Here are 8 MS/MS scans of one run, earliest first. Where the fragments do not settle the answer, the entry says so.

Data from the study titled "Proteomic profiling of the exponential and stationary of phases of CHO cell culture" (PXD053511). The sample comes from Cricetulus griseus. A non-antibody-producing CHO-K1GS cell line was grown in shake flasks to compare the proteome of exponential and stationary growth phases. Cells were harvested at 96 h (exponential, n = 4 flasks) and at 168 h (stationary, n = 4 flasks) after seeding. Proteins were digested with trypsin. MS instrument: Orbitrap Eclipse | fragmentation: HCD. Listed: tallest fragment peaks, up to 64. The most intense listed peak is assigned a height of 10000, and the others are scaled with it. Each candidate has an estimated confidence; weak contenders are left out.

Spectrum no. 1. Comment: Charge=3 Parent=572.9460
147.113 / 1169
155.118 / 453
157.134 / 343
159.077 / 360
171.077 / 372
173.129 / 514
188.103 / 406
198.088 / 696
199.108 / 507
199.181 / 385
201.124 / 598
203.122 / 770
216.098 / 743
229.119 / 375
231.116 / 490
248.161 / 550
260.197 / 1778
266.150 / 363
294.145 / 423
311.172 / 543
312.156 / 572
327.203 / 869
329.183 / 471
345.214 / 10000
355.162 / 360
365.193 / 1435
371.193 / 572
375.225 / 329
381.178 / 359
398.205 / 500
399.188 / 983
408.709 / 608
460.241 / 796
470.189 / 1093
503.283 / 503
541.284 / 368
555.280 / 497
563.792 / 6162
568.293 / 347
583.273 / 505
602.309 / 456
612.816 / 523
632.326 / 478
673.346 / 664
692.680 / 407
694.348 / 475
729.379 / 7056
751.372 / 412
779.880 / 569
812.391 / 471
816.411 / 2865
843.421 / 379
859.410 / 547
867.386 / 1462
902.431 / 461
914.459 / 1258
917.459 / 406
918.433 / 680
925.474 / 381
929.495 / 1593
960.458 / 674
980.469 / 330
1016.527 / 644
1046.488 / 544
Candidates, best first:
1. ASGNYAT[+27.9949]VISHNPETK (confidence 30%)
2. ASGNYAT[+27.9949]VISHNEPTK (confidence 10%)
The peaks leave doubt about the order of one residue pair.
Neutral mass: 1715.816 Da
Explained peaks for the first candidate: [(147.113, "y1"), (248.161, "y2"), (812.391, "y7"), (925.474, "y8"), (612.816, "y11^2"), (694.348, "y12^2"), (751.372, "y13^2"), (779.880, "y14^2"), (159.077, "b2"), (216.098, "b3"), (229.119, "y4-17^2"), (568.293, "y10-18^2"), (198.088, "b3-18"), (188.103, "a3")]

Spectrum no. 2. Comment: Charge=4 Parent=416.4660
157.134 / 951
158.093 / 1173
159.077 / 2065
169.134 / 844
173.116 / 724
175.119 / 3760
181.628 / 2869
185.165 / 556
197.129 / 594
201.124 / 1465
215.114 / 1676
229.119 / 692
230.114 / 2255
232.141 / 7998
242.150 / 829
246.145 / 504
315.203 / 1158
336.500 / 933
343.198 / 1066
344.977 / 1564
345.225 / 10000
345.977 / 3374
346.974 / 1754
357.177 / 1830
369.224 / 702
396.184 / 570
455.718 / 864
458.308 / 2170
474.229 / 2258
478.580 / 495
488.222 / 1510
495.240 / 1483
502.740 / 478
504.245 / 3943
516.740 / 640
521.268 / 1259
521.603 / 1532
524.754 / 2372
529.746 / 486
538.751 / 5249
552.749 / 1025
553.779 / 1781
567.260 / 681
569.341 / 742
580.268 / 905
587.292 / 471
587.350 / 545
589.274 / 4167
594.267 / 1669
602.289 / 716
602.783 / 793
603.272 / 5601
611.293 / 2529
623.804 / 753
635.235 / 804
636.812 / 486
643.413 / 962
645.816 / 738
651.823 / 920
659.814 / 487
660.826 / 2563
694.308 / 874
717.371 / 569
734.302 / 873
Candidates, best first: unassigned
Neutral mass: 1661.835 Da

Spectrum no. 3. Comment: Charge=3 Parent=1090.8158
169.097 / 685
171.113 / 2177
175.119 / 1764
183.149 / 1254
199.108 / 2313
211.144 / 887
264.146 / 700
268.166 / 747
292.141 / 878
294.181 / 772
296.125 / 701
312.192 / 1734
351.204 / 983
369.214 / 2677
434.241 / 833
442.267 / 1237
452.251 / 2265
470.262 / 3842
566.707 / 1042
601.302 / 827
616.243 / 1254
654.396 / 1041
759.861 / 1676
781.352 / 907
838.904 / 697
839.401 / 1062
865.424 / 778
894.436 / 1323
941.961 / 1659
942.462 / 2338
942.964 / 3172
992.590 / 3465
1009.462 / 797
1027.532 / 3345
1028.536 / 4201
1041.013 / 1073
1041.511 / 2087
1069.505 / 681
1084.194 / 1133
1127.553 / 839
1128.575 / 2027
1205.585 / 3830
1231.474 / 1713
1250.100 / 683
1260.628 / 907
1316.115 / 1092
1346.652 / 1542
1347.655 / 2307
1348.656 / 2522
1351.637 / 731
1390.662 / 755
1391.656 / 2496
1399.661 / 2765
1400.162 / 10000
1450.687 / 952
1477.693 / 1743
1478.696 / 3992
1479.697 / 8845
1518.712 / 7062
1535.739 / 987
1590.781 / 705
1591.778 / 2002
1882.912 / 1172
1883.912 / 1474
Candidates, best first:
1. N[+0.9840]GEENKDDDNVFSSSLPSEPVDISTAMSER (confidence 45%)
2. NGEEN[+0.9840]KDDDNVFSSSLPSEPVDISTAMSER (confidence 20%)
3. NGEENKDDDN[+0.9840]VFSSSLPSEPVDISTAMSER (confidence 10%)
Too few site-determining ions to place the modification firmly.
Neutral mass: 3269.426 Da
Explained peaks for the first candidate: [(175.119, "y1"), (781.352, "y7"), (894.436, "y8"), (1009.462, "y9"), (1205.585, "y11"), (1518.712, "y14"), (759.861, "y14^2"), (566.707, "b10^2"), (1231.474, "b11"), (616.243, "b11^2")]

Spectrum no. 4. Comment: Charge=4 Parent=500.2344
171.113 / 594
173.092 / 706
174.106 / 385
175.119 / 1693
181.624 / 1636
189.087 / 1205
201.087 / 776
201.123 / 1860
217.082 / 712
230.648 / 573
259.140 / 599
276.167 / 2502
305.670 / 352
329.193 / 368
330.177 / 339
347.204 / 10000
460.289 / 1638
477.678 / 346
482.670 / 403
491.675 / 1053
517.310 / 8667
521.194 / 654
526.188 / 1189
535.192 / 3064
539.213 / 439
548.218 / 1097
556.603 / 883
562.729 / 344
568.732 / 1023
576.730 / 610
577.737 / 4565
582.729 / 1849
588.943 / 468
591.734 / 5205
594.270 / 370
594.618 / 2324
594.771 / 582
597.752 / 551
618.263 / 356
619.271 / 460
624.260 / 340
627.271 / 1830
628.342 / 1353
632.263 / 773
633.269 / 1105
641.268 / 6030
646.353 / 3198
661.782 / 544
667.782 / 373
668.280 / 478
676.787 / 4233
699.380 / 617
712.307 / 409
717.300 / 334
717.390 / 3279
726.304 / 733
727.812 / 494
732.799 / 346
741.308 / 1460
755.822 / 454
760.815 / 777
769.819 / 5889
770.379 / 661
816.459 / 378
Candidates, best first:
1. DTNGENIAESLVAEGLATR, carrying a calcium ion in place of two protons (+37.947 Da) at an undetermined site (confidence 90%)
Neutral mass: 1996.908 Da
Explained peaks: [(175.119, "y1"), (276.167, "y2"), (347.204, "y3"), (174.106, "y3^2"), (460.289, "y4"), (230.648, "y4^2"), (517.310, "y5"), (646.353, "y6"), (717.390, "y7"), (816.459, "y8"), (217.082, "b2"), (259.140, "y2-17"), (329.193, "y3-18"), (330.177, "y3-17"), (628.342, "y6-18"), (699.380, "y7-18"), (726.304, "b7-18"), (189.087, "a2")]

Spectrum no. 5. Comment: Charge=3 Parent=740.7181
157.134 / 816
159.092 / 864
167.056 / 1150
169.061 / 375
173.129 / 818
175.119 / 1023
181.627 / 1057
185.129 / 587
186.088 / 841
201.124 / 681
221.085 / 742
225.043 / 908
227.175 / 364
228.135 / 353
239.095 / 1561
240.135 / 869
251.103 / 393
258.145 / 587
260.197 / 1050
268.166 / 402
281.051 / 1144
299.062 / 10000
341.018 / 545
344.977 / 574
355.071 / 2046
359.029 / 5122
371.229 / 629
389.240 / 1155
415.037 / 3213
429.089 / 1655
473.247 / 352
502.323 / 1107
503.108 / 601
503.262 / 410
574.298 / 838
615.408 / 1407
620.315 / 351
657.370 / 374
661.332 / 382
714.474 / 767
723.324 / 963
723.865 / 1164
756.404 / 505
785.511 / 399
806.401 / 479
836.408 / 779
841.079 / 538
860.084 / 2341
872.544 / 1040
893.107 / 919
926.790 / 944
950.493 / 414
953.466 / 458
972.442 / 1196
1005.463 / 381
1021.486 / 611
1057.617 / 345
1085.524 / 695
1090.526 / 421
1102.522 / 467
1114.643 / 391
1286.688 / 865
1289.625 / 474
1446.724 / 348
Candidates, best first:
1. GQFGLASIC[+57.0215]N[+0.9840]GGGGASAVLIEKL (confidence 90%)
Calculated monoisotopic mass: 2219.1256 Da
Explained intensity: 24%
Neutral mass: 2219.132 Da
Explained peaks: [(260.197, "y2"), (389.240, "y3"), (502.323, "y4"), (615.408, "y5"), (714.474, "y6"), (785.511, "y7"), (872.544, "y8"), (1057.617, "y11"), (1114.643, "y12"), (1286.688, "y14"), (1446.724, "y15"), (723.865, "y15^2"), (186.088, "b2"), (503.262, "b5"), (574.298, "b6"), (661.332, "b7"), (371.229, "y3-18"), (169.061, "b2-17"), (756.404, "b8-18"), (240.135, "int(SAV-18)"), (258.145, "int(SAV)")]

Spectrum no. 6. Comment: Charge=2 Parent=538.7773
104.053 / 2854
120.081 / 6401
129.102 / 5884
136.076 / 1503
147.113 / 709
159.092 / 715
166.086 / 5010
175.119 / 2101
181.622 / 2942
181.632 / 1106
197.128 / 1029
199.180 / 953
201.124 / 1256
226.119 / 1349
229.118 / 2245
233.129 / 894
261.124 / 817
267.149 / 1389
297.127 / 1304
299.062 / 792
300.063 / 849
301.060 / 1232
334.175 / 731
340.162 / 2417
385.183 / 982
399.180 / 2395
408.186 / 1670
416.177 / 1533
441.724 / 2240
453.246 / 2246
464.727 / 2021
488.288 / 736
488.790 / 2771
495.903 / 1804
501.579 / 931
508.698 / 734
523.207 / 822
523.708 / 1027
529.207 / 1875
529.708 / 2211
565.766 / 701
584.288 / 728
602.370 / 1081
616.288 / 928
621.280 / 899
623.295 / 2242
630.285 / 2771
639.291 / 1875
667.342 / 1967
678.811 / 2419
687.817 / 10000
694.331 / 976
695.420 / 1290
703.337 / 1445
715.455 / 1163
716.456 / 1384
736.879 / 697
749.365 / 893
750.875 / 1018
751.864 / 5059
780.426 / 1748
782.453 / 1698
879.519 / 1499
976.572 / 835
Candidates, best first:
1. LDVPQNLMF (confidence 80%)
Neutral mass: 1075.540 Da
Explained peaks: [(166.086, "y1"), (297.127, "y2"), (749.365, "y6"), (229.118, "b2"), (667.342, "b6"), (780.426, "b7"), (201.124, "a2"), (340.162, "int(PQN)"), (453.246, "int(PQNL)"), (584.288, "int(PQNLM)"), (104.053, "imm M"), (120.081, "imm F")]

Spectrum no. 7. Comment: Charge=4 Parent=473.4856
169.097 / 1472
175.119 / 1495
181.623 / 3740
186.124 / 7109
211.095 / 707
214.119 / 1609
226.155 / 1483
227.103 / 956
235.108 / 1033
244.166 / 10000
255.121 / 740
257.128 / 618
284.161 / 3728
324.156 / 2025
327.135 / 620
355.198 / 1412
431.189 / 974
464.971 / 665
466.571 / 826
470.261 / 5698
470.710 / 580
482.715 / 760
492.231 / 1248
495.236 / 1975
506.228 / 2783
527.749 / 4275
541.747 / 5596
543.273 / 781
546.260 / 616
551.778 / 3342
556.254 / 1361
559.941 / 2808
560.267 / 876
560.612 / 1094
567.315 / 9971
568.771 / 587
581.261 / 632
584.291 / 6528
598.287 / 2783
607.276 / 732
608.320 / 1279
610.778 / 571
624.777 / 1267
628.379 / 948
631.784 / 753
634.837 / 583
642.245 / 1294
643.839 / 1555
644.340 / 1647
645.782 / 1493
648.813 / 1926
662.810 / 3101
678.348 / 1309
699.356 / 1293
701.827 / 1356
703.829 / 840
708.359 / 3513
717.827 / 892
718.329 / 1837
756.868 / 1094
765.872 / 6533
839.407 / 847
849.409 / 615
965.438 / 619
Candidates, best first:
1. NVFDEAILAALEPPEPK plus a calcium ion in place of two protons (+37.947 Da), site not determined (confidence 90%)
Neutral mass: 1889.913 Da
Explained peaks: [(244.166, "y2"), (470.261, "y4"), (567.315, "y5"), (284.161, "y5^2"), (495.236, "y9^2"), (551.778, "y10^2"), (608.320, "y11^2"), (643.839, "y12^2"), (708.359, "y13^2"), (765.872, "y14^2"), (839.407, "y15^2"), (214.119, "b2"), (226.155, "y2-18"), (355.198, "y3-18"), (634.837, "y12-18^2"), (699.356, "y13-18^2"), (756.868, "y14-18^2"), (186.124, "a2"), (227.103, "int(PE)"), (324.156, "int(PPE)"), (644.340, "y12^2+i")]

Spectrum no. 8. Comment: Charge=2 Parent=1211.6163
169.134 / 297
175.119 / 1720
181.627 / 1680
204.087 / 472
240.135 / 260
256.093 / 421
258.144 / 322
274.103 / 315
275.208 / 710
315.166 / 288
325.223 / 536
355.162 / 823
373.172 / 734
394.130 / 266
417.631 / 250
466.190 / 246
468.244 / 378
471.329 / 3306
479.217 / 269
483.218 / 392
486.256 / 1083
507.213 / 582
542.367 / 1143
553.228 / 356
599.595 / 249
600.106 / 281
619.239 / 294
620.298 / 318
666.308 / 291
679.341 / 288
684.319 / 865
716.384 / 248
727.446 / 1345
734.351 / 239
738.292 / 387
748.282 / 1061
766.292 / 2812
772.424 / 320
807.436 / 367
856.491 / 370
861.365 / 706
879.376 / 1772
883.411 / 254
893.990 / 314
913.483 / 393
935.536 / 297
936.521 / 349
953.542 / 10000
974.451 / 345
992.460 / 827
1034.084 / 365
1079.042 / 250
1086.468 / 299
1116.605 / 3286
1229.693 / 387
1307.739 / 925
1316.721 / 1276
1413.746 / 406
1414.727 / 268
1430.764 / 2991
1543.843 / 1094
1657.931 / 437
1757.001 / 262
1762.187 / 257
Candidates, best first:
1. DGTVLC[+47.9847]ELINSLYPEGQAPVKK (confidence 90%)
Calculated monoisotopic mass: 2421.2097 Da
Explained intensity: 76%
Neutral mass: 2421.218 Da
Explained peaks: [(275.208, "y2"), (471.329, "y4"), (542.367, "y5"), (727.446, "y7"), (856.491, "y8"), (953.542, "y9"), (1116.605, "y10"), (1229.693, "y11"), (1316.721, "y12"), (1430.764, "y13"), (1543.843, "y14"), (772.424, "y14^2"), (274.103, "b3"), (373.172, "b4"), (486.256, "b5"), (766.292, "b7"), (879.376, "b8"), (992.460, "b9"), (935.536, "y9-18"), (936.521, "y9-17"), (1413.746, "y13-17"), (256.093, "b3-18"), (355.162, "b4-18"), (468.244, "b5-18"), (619.239, "b6-18"), (748.282, "b7-18"), (861.365, "b8-18"), (974.451, "b9-18"), (240.135, "int(GTV-18)"), (258.144, "int(GTV)"), (315.166, "int(INS)"), (325.223, "int(PVK)"), (394.130, "int(LC[+47.9847]E)"), (483.218, "int(PEGQA)"), (507.213, "int(LC[+47.9847]EL)")]